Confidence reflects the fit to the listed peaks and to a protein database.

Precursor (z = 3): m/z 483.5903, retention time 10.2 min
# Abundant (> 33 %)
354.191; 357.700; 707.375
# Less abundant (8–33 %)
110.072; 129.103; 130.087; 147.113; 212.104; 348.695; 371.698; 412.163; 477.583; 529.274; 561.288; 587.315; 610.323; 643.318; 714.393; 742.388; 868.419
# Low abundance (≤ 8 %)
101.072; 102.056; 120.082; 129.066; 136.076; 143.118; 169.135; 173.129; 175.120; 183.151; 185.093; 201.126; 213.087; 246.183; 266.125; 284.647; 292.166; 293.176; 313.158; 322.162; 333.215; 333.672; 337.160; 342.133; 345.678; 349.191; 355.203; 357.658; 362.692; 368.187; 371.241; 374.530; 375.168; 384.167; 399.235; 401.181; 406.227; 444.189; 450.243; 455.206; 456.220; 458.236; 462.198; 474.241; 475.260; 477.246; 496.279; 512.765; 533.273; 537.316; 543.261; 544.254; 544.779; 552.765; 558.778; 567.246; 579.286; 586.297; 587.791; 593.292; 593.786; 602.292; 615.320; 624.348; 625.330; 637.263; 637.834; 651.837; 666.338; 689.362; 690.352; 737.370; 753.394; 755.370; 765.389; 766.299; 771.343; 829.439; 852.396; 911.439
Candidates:
#1 ERDKGGVPNYSVK, high
Elemental formula: C62H101N19O21
Precursor mass error: +4.9 ppm
Intensity explained: 47%
Cleavages seen: 10 of 12
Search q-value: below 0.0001
Protein match: CBS domain-containing protein (MMP1016, Q6LYH5)
Protein positions: 311-323
Measured neutral mass: 1447.749 Da
Order taken from the database: E1-D3
Labelled peaks: {"y1": 147.113, "y2": 246.183, "y3": 333.215, "y4": 496.279, "y5": 610.323, "y6": 707.375, "y6²⁺": 354.191, "b3": 401.181, "b4": 529.274, "b5": 586.297, "b6": 643.318, "b6²⁺": 322.162, "b7": 742.388, "b7²⁺": 371.698, "b9²⁺": 477.246, "b10²⁺": 558.778, "b11²⁺": 602.292, "y1-H2O": 129.103, "y1-NH3": 130.087, "y5-NH3": 593.292, "y6-H2O": 689.362, "y6-NH3": 690.352, "y6-NH3²⁺": 345.678, "b5-H2O²⁺": 284.647, "b6-H2O²⁺": 313.158, "b7-H2O²⁺": 362.692, "b11-NH3²⁺": 593.786, "a1": 102.056, "a6": 615.320, "a7": 714.393, "prec-H2O³⁺": 477.583, "int. PNY": 375.168, "int. PNYS": 462.198, "imm Y": 136.076}

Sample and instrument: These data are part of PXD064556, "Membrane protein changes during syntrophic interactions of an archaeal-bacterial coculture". The study covers Nitratidesulfovibrio vulgaris str. Hildenborough and Methanococcus maripaludis S2. Recorded for this sample: material: whole cells; medium: CCMA medium, anaerobic, 37 °C; time: stationary phase. The digesting enzyme was trypsin. Data were collected with HCD fragmentation on Orbitrap Exploris 480.